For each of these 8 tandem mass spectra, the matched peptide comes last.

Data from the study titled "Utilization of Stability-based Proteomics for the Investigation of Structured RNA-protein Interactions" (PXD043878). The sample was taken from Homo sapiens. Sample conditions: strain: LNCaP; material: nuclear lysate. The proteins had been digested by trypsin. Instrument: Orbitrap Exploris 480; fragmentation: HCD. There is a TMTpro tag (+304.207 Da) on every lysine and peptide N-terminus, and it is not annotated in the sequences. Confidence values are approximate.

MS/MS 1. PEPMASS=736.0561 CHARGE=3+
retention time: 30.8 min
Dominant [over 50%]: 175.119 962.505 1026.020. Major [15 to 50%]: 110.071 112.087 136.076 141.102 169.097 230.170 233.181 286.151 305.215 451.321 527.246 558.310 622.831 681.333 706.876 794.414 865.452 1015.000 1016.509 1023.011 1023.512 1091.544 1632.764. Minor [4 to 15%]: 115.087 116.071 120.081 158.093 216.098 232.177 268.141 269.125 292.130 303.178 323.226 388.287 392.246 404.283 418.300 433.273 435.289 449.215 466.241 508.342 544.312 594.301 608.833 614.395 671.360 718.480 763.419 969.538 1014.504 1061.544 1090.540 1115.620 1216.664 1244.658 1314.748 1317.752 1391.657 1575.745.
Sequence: LRGPSGGGEEPALSQYQR
Estimated confidence: 0.99
PTMs: only the fixed ones
Share of listed intensity explained: 60%
Protein: Nuclear pore complex protein Nup88 (NUP88, Q99567)
Organism: Homo sapiens
Observed mass: 2205.146 Da
Identified fragments:
112.087	immonium R-NH3
136.076	immonium Y
141.102	int(PA-CO)
158.093	y1-NH3
169.097	int(PA)
175.119	y1
216.098	int(SQ)
286.151	y2-NH3
292.130	int(QY)
303.178	y2
305.215	cleaved tag
418.300	b1
449.215	y3-NH3
466.241	y3
558.310	b9^2
594.301	y4
614.395	b3-NH3
622.831	b10^2
671.360	b11^2
681.333	y5
706.876	b12^2
763.419	b13^2
794.414	y6
865.452	y7
962.505	y8
969.538	b8-NH3
1091.544	y9
1115.620	b9
1216.664	a10
1244.658	b10
1391.657	y13
1575.745	y15
1632.764	y16

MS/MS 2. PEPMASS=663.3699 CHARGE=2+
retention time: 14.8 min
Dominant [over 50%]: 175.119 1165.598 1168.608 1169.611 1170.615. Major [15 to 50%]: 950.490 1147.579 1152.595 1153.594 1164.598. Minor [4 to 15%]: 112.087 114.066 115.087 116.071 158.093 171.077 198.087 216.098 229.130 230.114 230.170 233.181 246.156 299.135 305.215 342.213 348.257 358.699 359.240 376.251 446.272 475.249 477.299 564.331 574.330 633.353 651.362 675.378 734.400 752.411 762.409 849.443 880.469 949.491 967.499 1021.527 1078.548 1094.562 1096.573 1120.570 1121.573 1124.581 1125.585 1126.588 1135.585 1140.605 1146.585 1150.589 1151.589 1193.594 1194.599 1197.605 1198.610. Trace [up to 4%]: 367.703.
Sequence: ATSSTQSLAR
Estimated confidence: 0.99
PTMs: only the fixed ones
Share of listed intensity explained: 32%
Protein: Nuclear mitotic apparatus protein 1 (NUMA1, Q14980)
Organism: Homo sapiens
Observed mass: 1324.725 Da
Identified fragments:
112.087	immonium R-NH3
158.093	y1-NH3
175.119	y1
229.130	y2-NH3
246.156	y2
305.215	cleaved tag
342.213	y3-NH3
348.257	a1
359.240	y3
376.251	b1
446.272	y4
477.299	b2
564.331	b3
574.330	y5
633.353	b4-H2O
651.362	b4
675.378	y6
734.400	b5-H2O
752.411	b5
762.409	y7
849.443	y8
880.469	b6
949.491	b7-H2O
950.490	y9
967.499	b7

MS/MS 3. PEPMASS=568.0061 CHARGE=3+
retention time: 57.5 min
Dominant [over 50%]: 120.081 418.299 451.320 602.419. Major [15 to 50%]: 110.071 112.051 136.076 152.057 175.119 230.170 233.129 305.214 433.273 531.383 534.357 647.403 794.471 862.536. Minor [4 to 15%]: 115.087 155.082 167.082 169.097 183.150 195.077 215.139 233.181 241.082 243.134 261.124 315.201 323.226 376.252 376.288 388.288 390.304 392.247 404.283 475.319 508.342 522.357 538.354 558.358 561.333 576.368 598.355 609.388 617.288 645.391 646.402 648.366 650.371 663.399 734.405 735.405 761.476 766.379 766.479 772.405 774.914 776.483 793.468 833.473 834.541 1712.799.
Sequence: ILAPYLEM(ox)K
Estimated confidence: 0.99
PTMs: oxidation on M8
Share of listed intensity explained: 41%
Protein: THO complex subunit 1 (THOC1, Q96FV9)
Organism: Homo sapiens
Observed mass: 1700.996 Da
Identified fragments:
136.076	immonium Y
305.214	cleaved tag
390.304	a1
418.299	b1
451.320	y1
531.383	b2
534.357	y2-CH4SO
598.355	y2
602.419	b3
663.399	y3-CH4SO
776.483	y4-CH4SO
834.541	a5
862.536	b5

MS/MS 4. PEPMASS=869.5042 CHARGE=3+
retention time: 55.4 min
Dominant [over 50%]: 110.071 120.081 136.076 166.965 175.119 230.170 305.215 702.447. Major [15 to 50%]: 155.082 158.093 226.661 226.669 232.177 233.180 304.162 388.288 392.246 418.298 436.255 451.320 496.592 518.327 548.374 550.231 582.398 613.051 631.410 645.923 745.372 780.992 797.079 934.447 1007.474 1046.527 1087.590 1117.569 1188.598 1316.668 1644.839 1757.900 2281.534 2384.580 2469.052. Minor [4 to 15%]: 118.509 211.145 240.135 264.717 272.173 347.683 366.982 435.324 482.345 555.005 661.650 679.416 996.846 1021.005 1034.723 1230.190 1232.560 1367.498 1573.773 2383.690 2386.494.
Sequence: LKLAQQQAALLMQQEER
Estimated confidence: 0.99
PTMs: only the fixed ones
Share of listed intensity explained: 24%
Protein: Splicing factor 3B subunit 2 (SF3B2, Q13435)
Organism: Homo sapiens
Observed mass: 2605.491 Da
Identified fragments:
158.093	y1-NH3
175.119	y1
304.162	y2
305.215	cleaved tag
418.298	b1
482.345	b3^2
645.923	b6^2
780.992	b9^2
1034.723	b4
1046.527	y8
1117.569	y9
1188.598	y10
1316.668	y11

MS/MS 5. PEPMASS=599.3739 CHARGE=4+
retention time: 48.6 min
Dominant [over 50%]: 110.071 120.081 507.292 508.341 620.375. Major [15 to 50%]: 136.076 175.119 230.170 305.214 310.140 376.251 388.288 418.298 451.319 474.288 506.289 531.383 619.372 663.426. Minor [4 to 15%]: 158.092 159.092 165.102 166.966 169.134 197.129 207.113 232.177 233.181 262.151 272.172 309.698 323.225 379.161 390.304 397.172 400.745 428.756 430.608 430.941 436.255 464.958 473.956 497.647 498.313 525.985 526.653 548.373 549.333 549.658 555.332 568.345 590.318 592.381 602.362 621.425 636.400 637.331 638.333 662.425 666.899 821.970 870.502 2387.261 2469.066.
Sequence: LLMHGKEVGSIIGK
Estimated confidence: 0.99
PTMs: only the fixed ones
Share of listed intensity explained: 36%
Observed mass: 2393.466 Da
Identified fragments:
110.071	immonium H
305.214	cleaved tag
390.304	a1
418.298	b1
428.756	b5^2
451.319	y1
508.341	y2
531.383	b2
619.372	int(GKE)
621.425	y3
636.400	b6-NH3^2
662.425	b3

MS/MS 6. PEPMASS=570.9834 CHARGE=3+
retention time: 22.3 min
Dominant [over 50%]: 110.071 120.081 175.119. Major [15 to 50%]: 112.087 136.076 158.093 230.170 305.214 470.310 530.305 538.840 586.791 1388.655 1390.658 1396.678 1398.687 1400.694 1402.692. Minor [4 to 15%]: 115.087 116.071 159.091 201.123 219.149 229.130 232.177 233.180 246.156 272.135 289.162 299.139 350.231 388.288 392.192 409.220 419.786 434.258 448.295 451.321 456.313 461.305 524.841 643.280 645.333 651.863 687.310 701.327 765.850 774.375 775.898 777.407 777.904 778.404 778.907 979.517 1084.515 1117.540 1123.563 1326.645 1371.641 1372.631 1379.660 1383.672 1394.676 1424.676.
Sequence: EGKTDYYAR
Estimated confidence: 0.99
PTMs: only the fixed ones
Share of listed intensity explained: 25%
Protein: Large ribosomal subunit protein uL18 (RPL5, P46777)
Organism: Homo sapiens
Observed mass: 1709.928 Da
Identified fragments:
112.087	immonium R-NH3
136.076	immonium Y
158.093	y1-NH3
175.119	y1
229.130	y2-NH3
246.156	y2
305.214	cleaved tag
392.192	y3-NH3
409.220	y3
434.258	b1
651.863	b6^2
687.310	y5

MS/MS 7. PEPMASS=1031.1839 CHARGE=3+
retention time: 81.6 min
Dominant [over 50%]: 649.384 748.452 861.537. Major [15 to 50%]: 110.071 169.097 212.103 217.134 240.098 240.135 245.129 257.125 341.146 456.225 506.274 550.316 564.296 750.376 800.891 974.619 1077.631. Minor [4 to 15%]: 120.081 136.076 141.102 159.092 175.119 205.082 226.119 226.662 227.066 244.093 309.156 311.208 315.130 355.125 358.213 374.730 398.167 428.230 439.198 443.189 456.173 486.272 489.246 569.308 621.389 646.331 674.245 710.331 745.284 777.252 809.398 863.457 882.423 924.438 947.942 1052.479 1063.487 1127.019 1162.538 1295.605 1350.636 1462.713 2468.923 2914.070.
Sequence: GTSVVLICPQDGM(ox)EAIPNPFIQQQDA
Estimated confidence: 0.90
PTMs: oxidation on M13
Share of listed intensity explained: 46%
Protein: U6 snRNA-associated Sm-like protein LSm7 (LSM7, Q9UK45)
Organism: Homo sapiens
Observed mass: 3090.530 Da
Identified fragments:
120.081	immonium F
205.082	y2
309.156	int(PNP)
315.130	y3-H2O
341.146	int(PQD)
358.213	int(PFI)
398.167	int(PQDG)
443.189	y4-H2O
456.225	int(PNPF)
486.272	int(PFIQ)
550.316	b3
569.308	int(PNPFI)
621.389	a4
649.384	b4
674.245	int(PQDGM(ox)E)
748.452	b5
861.537	b6
974.619	b7
1077.631	b8

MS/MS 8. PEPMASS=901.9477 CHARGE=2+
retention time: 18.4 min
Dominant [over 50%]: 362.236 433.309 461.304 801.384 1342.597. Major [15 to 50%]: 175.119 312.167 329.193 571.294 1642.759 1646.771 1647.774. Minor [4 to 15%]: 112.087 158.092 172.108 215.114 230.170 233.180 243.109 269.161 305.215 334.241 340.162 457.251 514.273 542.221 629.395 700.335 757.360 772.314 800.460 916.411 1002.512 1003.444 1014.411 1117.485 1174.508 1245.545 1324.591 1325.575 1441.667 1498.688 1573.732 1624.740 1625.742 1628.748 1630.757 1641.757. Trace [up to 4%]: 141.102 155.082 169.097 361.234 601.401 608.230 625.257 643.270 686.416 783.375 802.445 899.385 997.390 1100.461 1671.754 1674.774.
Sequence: GVPAGNSDTEGGQPGR
Estimated confidence: 0.99
PTMs: only the fixed ones
Share of listed intensity explained: 74%
Protein: Apoptotic chromatin condensation inducer in the nucleus (ACIN1, Q9UKV3)
Organism: Homo sapiens
Observed mass: 1801.881 Da
Identified fragments:
112.087	immonium R-NH3
141.102	int(PA-CO)
155.082	int(PG)
158.092	y1-NH3
169.097	int(PA)
175.119	y1
215.114	y2-NH3
243.109	int(AGN)
305.215	cleaved tag
312.167	y3-NH3
329.193	y3
334.241	a1
340.162	int(PAGN)
362.236	b1
433.309	a2
457.251	y4
461.304	b2
514.273	y5
542.221	int(PAGNSD)
571.294	y6
601.401	a4
629.395	b4
686.416	b5
700.335	y7
783.375	y8-H2O
800.460	b6
801.384	y8
899.385	y9-NH3
916.411	y9
1002.512	b8
1003.444	y10
1100.461	y11-NH3
1117.485	y11
1174.508	y12
1245.545	y13
1324.591	y14-H2O
1325.575	y14-NH3
1342.597	y14
1441.667	y15